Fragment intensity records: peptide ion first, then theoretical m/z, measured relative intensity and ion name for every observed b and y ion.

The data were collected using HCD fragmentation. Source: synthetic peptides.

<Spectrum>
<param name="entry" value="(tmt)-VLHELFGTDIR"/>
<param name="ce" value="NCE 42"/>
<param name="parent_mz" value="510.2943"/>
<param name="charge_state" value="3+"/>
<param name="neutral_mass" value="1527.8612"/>
<mass_to_charge>175.119 288.203 290.194 329.239 354.716 403.230 411.258 442.323 504.278 544.280 561.299 579.382 708.367 821.452 950.494</mass_to_charge>
<rel>230 999 709 360 480 20 60 789 10 10 100 160 110 50 20</rel>
<annotation>"y1" "y2" "b3^2+" "b1" "b4^2+" "y3" "b5^2+" "b2" "y4" "y9^2+" "y5" "b3" "y6" "y7" "y8"</annotation>
</Spectrum>

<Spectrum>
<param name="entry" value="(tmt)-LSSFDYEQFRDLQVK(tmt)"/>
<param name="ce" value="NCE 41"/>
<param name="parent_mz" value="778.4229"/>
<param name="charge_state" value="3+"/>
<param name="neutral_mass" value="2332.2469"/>
<mass_to_charge>343.254 376.276 430.286 475.344 494.311 517.318 567.845 603.403 631.875 664.387 696.396 716.487 751.878 777.927 779.414 809.391 831.514 835.441 865.933 908.975 929.962 942.477 952.491 996.007 1071.520 1134.683 1199.578</mass_to_charge>
<rel>609 999 300 480 30 230 50 220 160 130 30 260 30 390 969 80 160 30 20 20 60 180 30 90 170 10 60</rel>
<annotation>"b1" "y1" "b2" "y2" "y6^2+" "b3" "y7^2+" "y3" "y8^2+" "b4" "y9^2+" "y4" "b10^2+" "y10^2+" "b5" "b11^2+" "y5" "y11^2+" "b12^2+" "y12^2+" "b13^2+" "b6" "y13^2+" "y14^2+" "b7" "y7" "b8"</annotation>
</Spectrum>

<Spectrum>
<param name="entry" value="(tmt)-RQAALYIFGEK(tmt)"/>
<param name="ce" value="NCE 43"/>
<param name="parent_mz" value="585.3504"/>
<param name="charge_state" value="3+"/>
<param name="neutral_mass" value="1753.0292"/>
<mass_to_charge>193.639 257.669 293.187 328.706 376.276 385.248 386.271 466.779 505.318 514.330 523.321 562.340 585.367 596.856 625.366 656.404 709.408 769.488 822.492 932.552 985.556 1045.636</mass_to_charge>
<rel>20 60 140 519 649 789 130 759 220 20 120 999 130 20 10 310 729 450 130 310 30 30</rel>
<annotation>"b1^2+" "b2^2+" "b3^2+" "b4^2+" "y1" "b5^2+" "b1" "b6^2+" "y2" "b2" "b7^2+" "y3" "b3" "b8^2+" "b9^2+" "b4" "y4" "b5" "y5" "b6" "y6" "b7"</annotation>
</Spectrum>

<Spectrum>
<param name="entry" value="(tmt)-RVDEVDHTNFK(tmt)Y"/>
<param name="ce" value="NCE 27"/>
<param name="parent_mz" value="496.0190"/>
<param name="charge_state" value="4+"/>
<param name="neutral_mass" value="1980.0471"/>
<mass_to_charge>182.081 300.687 343.707 360.859 365.208 394.542 414.742 432.556 451.253 472.256 481.579 519.782 539.339 540.785 577.296 591.309 600.367 600.665 626.830 648.331 686.407 691.351 721.865 800.450 900.494 901.498 943.505</mass_to_charge>
<rel>60 300 10 230 40 240 10 539 559 999 180 30 639 759 20 60 20 20 20 110 579 100 30 490 10 60 60</rel>
<annotation>"y1" "b3^2+" "y3^2+" "b7^3+" "b4^2+" "b8^3+" "b5^2+" "b9^3+" "y5^2+" "b6^2+" "b10^3+" "y6^2+" "y2" "b7^2+" "y7^2+" "b8^2+" "b3" "b11^3+" "y8^2+" "b9^2+" "y3" "y9^2+" "b10^2+" "y4" "b11^2+" "y5" "b6"</annotation>
</Spectrum>

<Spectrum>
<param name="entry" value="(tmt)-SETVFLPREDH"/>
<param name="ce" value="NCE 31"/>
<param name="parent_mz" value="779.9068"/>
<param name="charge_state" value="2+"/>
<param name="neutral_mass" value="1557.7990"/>
<mass_to_charge>156.077 271.104 317.202 446.245 547.292 580.337 644.859 646.361 702.372 766.384 793.429 906.513 913.453 1012.521 1113.569 1242.611</mass_to_charge>
<rel>30 10 40 70 40 50 50 60 999 20 100 100 30 20 20 20</rel>
<annotation>"y1" "y2" "b1" "b2" "b3" "b8^2+" "b9^2+" "b4" "b10^2+" "y6" "b5" "b6" "y7" "y8" "y9" "y10"</annotation>
</Spectrum>

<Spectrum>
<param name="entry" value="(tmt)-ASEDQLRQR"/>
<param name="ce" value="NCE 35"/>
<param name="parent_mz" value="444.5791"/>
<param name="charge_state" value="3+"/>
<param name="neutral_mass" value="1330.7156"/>
<mass_to_charge>175.119 230.143 286.685 301.207 303.178 350.714 388.239 408.228 515.280 516.265 517.282 632.309 760.367</mass_to_charge>
<rel>999 40 30 130 110 579 250 130 140 130 220 490 60</rel>
<annotation>"y1" "y3^2+" "y4^2+" "b1" "y2" "y5^2+" "b2" "y6^2+" "b7^2+" "y8^2+" "b3" "b4" "b5"</annotation>
</Spectrum>